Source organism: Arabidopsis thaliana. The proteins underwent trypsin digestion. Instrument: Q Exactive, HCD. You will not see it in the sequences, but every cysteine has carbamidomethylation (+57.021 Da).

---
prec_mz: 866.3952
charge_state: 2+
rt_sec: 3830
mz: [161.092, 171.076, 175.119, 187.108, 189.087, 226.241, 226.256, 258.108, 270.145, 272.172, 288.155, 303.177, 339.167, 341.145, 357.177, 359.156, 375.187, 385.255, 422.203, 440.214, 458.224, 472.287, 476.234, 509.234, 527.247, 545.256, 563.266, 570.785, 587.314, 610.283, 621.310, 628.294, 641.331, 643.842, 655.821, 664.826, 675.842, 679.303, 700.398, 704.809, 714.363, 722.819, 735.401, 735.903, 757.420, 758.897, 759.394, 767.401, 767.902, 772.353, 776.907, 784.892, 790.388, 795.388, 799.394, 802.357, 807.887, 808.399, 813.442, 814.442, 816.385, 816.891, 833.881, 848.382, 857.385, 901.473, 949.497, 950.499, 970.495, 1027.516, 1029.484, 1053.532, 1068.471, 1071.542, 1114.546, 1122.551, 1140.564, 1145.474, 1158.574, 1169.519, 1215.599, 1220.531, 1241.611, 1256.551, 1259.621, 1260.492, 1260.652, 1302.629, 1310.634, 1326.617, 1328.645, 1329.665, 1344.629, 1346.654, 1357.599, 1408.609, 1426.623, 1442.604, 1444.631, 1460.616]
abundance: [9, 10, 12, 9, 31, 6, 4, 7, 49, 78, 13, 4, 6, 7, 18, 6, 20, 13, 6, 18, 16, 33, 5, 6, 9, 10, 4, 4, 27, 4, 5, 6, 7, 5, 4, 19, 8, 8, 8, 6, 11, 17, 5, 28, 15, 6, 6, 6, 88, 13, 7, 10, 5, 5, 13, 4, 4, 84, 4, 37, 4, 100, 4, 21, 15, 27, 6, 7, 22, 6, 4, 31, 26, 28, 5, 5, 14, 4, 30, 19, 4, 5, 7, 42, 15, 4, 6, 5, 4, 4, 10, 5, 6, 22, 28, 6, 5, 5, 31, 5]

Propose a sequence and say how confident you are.
TSVSTSTS(ph)SGGLDSLPR
How sure: 98%
Close rivals: none

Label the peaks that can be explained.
[(272.172, "y2"), (270.145, "b3-H2O"), (1256.551, "y12"), (814.442, "y8"), (472.287, "y4"), (1444.631, "y14"), (189.087, "b2"), (1158.574, "y12-H3PO4"), (1071.542, "y11-H3PO4"), (1357.599, "y13"), (587.314, "y5"), (901.473, "y9"), (1068.471, "y10"), (970.495, "y10-H3PO4"), (1346.654, "y14-H3PO4"), (375.187, "b4"), (1169.519, "y11"), (357.177, "b4-H2O"), (722.819, "y14^2"), (458.224, "b5-H2O"), (1259.621, "y13-H3PO4"), (757.420, "y7"), (857.385, "precursor-H2O^2"), (385.255, "y3"), (288.155, "b3"), (772.353, "y15^2"), (175.119, "y1"), (171.076, "b2-H2O"), (545.256, "b6-H2O"), (187.108, "int(SV)"), (161.092, "a2"), (700.398, "y6"), (679.303, "y13^2"), (1442.604, "b15-H2O"), (1460.616, "b15"), (476.234, "b5"), (1426.623, "y14-H2O"), (563.266, "b6"), (1145.474, "b12"), (1260.492, "b13")]

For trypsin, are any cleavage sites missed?
No missed cleavages.

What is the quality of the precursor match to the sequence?
Theoretical m/z 866.3935; mass error +2.0 ppm.